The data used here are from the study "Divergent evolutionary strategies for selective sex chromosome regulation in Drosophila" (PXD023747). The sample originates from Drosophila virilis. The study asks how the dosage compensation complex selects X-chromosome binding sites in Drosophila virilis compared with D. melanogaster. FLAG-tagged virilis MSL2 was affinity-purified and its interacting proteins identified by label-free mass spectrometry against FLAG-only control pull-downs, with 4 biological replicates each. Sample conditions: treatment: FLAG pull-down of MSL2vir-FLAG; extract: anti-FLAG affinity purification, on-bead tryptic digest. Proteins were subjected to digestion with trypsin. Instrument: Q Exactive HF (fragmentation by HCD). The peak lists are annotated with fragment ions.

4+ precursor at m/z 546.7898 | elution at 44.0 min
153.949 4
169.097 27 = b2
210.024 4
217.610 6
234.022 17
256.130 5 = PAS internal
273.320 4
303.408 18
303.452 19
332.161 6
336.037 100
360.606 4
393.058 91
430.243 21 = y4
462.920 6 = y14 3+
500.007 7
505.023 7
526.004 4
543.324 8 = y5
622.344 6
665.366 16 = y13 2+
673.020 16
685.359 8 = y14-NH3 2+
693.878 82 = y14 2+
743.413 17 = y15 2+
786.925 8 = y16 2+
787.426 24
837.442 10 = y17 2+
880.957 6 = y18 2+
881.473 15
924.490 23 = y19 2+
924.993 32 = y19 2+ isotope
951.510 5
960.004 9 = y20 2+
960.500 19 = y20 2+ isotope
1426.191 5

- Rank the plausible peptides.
  PAPASSTSVGSGSRSPSKLSAPR (0.99)

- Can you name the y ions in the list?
  y4, y5, y13, y14, y15, y16, y17, y18, y19 and y20.

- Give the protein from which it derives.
  Protein transport protein Sec61 subunit beta (Dvir\GJ20512, B4LNA4), residues 2 to 24.